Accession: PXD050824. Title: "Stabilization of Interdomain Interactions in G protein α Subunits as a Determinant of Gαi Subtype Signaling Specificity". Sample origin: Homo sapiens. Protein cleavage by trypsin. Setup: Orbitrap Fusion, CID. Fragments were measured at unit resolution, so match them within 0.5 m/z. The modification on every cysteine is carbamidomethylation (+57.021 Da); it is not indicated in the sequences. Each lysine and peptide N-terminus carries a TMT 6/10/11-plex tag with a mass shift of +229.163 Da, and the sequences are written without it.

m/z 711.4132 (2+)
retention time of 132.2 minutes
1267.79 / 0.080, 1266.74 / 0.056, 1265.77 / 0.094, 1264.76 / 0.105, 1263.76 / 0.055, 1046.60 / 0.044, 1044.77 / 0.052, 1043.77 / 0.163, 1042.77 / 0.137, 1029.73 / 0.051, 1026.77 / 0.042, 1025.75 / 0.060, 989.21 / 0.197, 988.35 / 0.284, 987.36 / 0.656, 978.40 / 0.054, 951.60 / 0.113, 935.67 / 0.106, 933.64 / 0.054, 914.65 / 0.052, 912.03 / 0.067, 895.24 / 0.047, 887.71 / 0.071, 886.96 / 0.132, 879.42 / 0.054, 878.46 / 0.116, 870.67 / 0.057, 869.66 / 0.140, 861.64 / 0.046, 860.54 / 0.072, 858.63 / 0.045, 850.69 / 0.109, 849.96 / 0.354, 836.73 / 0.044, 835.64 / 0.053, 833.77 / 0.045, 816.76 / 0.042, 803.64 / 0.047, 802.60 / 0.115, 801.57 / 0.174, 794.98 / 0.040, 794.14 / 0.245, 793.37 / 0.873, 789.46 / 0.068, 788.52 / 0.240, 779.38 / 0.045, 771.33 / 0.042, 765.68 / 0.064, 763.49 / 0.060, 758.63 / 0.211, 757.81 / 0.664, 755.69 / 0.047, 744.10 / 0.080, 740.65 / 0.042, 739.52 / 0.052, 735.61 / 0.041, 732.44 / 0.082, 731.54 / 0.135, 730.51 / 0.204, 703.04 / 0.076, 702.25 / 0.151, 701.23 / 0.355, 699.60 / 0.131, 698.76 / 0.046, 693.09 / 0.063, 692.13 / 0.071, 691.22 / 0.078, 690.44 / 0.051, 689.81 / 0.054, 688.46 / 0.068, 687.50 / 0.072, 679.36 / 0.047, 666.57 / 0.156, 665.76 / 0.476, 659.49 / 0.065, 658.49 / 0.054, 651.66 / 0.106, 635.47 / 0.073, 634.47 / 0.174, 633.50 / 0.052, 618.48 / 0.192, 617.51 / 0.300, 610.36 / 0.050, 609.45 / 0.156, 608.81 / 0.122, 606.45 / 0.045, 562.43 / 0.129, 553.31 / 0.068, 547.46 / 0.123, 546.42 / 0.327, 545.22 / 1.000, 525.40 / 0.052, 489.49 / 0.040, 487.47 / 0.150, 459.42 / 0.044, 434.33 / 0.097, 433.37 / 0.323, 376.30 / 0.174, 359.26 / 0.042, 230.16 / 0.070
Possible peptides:
- SGLFPEWK | 99%
Chemical formula: C63[13C]8H106N12[15N]2O16; Error: -0.1 ppm; Explained intensity: 10%; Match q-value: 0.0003; Taxon: Homo sapiens; Order taken from the database: S1-L3, P5-E6
Peak assignments:
y1-NH3 359.26
y1 376.30
a3 459.42
b3 487.47
y2 562.43
a4 606.45
b4 634.47
b4 isotope 635.47
y4 788.52
y4 isotope 789.46
b6 860.54
b6 isotope 861.64
y5 935.67
b7 1046.60